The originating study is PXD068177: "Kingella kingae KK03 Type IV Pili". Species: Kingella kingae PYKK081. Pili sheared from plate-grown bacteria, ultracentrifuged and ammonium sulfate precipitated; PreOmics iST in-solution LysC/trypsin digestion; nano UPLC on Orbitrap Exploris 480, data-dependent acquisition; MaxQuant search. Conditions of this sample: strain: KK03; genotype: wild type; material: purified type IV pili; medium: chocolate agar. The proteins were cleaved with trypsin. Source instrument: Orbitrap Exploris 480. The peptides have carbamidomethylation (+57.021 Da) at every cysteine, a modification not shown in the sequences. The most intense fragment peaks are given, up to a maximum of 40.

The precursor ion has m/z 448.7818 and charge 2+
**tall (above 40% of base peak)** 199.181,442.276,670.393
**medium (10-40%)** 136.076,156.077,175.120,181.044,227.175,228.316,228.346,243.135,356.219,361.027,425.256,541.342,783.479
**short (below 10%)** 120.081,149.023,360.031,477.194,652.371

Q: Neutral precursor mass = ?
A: 895.549 Da = 2 × (m/z − 1.00728).

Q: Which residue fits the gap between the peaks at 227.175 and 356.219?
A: For a gap of 129.044, the match is glutamate (E), with residue mass 129.043.

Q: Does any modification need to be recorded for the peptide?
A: No, nothing to report.

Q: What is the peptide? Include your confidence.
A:
* ILEVPIGR 99%

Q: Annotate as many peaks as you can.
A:
  175.12 y1
  199.18 a2
  227.18 b2
  243.14 internal LE
  356.22 b3
  425.26 y4-NH3
  442.28 y4
  541.34 y5
  652.37 y6-H2O
  670.39 y6
  783.48 y7

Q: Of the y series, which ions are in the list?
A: y1, y4, y5, y6 and y7.

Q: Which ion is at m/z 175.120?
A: m/z 175.120 is due to y1, that is, the last residue (R), charge 1+.